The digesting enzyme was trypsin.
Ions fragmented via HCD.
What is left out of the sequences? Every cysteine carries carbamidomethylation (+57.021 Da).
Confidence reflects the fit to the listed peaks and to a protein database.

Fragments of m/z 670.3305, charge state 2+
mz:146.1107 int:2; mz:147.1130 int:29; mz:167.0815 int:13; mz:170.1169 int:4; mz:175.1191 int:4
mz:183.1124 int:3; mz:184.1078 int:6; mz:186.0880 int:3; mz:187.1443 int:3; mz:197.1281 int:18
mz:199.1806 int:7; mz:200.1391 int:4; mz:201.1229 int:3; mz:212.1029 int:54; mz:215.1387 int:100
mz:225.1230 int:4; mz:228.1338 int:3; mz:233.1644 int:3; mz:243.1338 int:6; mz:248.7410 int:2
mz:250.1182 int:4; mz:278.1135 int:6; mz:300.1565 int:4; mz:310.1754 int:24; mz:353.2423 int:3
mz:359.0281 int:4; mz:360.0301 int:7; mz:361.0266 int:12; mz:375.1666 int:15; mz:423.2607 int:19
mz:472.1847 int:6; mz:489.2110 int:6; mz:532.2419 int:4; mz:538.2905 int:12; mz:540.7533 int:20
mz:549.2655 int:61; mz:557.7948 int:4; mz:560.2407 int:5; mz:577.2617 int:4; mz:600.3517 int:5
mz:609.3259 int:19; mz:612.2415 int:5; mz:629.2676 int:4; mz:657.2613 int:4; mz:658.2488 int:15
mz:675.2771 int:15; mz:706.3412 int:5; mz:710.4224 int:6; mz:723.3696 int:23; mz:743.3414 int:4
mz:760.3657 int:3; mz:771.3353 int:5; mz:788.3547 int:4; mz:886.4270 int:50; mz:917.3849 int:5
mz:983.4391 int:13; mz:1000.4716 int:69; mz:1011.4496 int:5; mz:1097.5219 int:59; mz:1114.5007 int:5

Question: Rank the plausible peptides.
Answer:
#1 EIPNYNADLYK - very strong, 99%

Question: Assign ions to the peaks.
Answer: y1 (147.1130), PN-CO internal (184.1078), NA internal (186.0880), PN internal (212.1029), a2 (215.1387), b2-H2O (225.1230), b2 (243.1338), NY-CO internal (250.1182), NY internal (278.1135), ADL internal (300.1565), y2 (310.1754), PNY internal (375.1666), y3 (423.2607), PNYN internal (489.2110), y4 (538.2905), y9-NH3++ (540.7533), y9++ (549.2655), y5 (609.3259), PNYNAD internal (675.2771), y6-NH3 (706.3412), y6 (723.3696), y7 (886.4270), b8 (917.3849), y8-NH3 (983.4391), y8 (1000.4716), y9 (1097.5219)

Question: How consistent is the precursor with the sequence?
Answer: Computed m/z 670.3301, giving +0.6 ppm error.